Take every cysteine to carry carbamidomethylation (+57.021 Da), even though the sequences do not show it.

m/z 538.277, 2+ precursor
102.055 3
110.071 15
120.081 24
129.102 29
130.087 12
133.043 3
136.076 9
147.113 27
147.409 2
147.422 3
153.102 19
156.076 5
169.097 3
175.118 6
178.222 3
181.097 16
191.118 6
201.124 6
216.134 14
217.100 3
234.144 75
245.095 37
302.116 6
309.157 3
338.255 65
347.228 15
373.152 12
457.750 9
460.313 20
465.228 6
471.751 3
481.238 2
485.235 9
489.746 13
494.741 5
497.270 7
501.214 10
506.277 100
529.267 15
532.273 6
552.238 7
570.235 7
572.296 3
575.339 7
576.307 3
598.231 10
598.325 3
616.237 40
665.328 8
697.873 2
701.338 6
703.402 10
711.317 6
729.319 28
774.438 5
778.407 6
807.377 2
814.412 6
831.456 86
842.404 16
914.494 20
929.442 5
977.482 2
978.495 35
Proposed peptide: PM[Oxidation]GAQDLISK 0.99
Molecular formula: C45H78N12O16S | Intensity explained: 77% | Backbone bonds with an ion: 9 of 9 | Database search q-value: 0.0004 | Precursor neutral mass: 1074.539 Da | Peptide ends: one end was not made by the enzyme
Fragment assignments: parent-CH4SO++ at 506.28; y8+ at 831.46; y2+ at 234.14; b6+ at 616.24; b2+ at 245.10; y9+ at 978.50; y1-H2O+ at 129.10; b7+ at 729.32; y1+ at 147.11; y9-CH4SO+ at 914.49; y4+ at 460.31; b2-CH4SO+ at 181.10; b8+ at 842.40; y3+ at 347.23; parent-H2O++ at 529.27; y2-H2O+ at 216.13; y9++ at 489.75; y1-NH3+ at 130.09; b4+ at 373.15; b5+ at 501.21; y6+ at 703.40; b6-H2O+ at 598.23; y9-CH4SO++ at 457.75; b7-CH4SO+ at 665.33; y5+ at 575.34; b6-CH4SO+ at 552.24; b3+ at 302.12; b8-CH4SO+ at 778.41; int(IS) at 201.12; a8+ at 814.41; b7-H2O+ at 711.32; a7+ at 701.34; b9+ at 929.44; y7+ at 774.44; a2+ at 217.10; b4-CH4SO+ at 309.16; y9-NH3++ at 481.24

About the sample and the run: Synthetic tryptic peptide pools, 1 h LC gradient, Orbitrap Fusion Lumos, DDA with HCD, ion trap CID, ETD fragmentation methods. Recorded for this sample: run type: standard; material: synthetic tryptic peptide pool. The data were collected using HCD fragmentation. The sample consists of synthetic peptides.